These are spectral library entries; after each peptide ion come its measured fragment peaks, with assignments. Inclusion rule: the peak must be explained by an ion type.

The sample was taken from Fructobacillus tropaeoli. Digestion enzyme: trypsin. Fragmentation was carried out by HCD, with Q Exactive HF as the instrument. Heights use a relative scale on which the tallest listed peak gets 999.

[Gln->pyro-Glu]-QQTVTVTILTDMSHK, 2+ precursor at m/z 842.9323
86.097,999 Imm-L/I
72.081,577 Imm-V
341.145,428 b3
523.252,386 b5-H2O
323.134,304 b3-H2O
541.263,264 b5
74.061,256 Imm-T
147.113,236 y1
440.213,198 b4
129.102,174 y1-H2O
302.172,169 int. TVT
101.071,165 Imm-Q
240.098,165 b2
110.071,158 Imm-H
622.321,152 b6-H2O
422.203,135 b4-H2O
371.199,120 y3
84.045,120 a1
Probability: 99%

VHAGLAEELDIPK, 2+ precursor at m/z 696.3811
86.097,999 Imm-L/I
237.134,829 b2
244.165,756 y2
72.081,493 Imm-V
70.066,371 Imm-P
110.072,264 Imm-H
308.172,254 b3
129.102,219 y1-H2O
147.113,210 y1
209.140,189 a2
84.081,163 Imm-K-NH3
226.155,114 y2-H2O
209.103,101 int. HA
357.247,86 y3
102.055,85 Imm-E
84.045,78 Imm-E-H2O
201.123,76 int. LD-CO
130.086,61 y1-NH3
229.119,56 int. LD
365.191,55 b4
478.278,45 b5
88.040,39 Imm-D
585.362,39 y5
549.309,39 b6
101.108,35 Imm-K
Probability: 99%

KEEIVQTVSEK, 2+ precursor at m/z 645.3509
84.081,999 Imm-K-NH3
129.102,802 y1-H2O
72.082,237 Imm-V
147.113,194 y1
363.188,175 y3
240.135,160 b2-H2O
258.145,138 b2
101.108,125 a1
86.097,109 Imm-L/I
130.086,90 y1-NH3
691.361,57 y6
102.055,57 Imm-E
101.071,50 Imm-Q
276.156,50 y2
241.118,49 b2-NH3
74.060,47 Imm-T
563.308,44 y5
387.184,42 b3
790.430,42 y7
Probability: 99%